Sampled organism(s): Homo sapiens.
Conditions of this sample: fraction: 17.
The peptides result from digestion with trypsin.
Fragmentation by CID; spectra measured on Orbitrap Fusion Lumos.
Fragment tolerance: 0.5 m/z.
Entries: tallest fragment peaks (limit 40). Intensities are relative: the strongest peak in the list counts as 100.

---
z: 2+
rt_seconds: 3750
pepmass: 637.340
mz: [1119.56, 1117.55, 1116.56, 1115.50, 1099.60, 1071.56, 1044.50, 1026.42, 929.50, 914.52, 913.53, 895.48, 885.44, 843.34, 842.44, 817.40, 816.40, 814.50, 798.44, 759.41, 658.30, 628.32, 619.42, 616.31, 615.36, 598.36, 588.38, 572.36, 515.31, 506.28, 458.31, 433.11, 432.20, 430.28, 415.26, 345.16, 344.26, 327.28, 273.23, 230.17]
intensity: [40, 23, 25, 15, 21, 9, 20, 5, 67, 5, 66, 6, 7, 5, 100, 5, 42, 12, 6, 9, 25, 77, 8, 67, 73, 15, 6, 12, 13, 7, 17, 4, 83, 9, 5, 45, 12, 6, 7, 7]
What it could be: {"(tmt)-DIGTPEAWR": 0.99}
Modified residues: a TMT 6/10/11-plex tag on the N-terminus
Calculated mass: 1272.6665 Da
Matched intensity: 68%
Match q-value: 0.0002
From protein: AT-rich interactive domain-containing protein 1A (ARID1A, O14497)
Location: 1663-1671
Stretches of unproven order: P5-E6
Annotation: 842.44 b6, 432.20 y3, 628.32 p-H2O++, 929.50 y8, 913.53 b7, 345.16 b1, 816.40 y7, 658.30 y5, 1099.60 b8, 458.31 b2, 598.36 b4-H2O, 515.31 b3, 344.26 y2-NH3, 814.50 a6, 430.28 a2, 1071.56 a8, 759.41 y6, 885.44 a7, 588.38 a4, 895.48 b7-H2O, 798.44 y7-H2O, 817.40 y7 iso1, 415.26 y3-NH3, 914.52 b7 iso1, 843.34 b6 iso1, 433.11 y3 iso1